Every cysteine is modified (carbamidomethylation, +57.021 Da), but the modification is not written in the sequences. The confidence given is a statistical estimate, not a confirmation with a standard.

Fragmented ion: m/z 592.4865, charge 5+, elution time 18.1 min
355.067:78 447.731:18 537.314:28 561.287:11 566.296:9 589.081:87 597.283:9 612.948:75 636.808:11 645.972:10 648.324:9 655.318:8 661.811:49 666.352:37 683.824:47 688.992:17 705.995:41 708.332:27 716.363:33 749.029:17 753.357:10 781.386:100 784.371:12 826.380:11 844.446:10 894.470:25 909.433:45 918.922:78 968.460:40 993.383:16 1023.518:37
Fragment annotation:
y4: 537.314
y5 +E: 666.352
y6 +D: 781.386
y7 +I: 894.470
y7 2+: 447.731
y8 +E: 1023.518
b8: 716.363
b9 +K: 844.446
b19 2+: 918.922
b19 3+: 612.948
b20 2+ +V: 968.460
b20 3+: 645.972
b21 3+ +E: 688.992
precursor-NH3 5+: 589.081
Best hit: KGGLSTGDKPGGEHAEEEGVEIDESKFR
Chance of being right: 0.90
Next best: n/a
Modifications: none
Chemical formula: C124H196N36O48
Theoretical neutral mass: 2957.4003 Da
Bond coverage: 8 of 27

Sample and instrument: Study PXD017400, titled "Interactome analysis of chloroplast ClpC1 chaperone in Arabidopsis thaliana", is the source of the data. organism=Arabidopsis thaliana. In vivo substrate trapping of the chloroplast chaperone CLPC1 in Arabidopsis thaliana. Rosette leaf extracts from plants expressing STREPII-tagged CLPC1 wild type or a Walker B trap mutant were affinity purified and analysed by gel-slice LC-MS/MS to find enriched interactors. The sample: material: rosette leaf, StrepTactin affinity eluate. Digestion was done with trypsin. Data acquired on Q Exactive.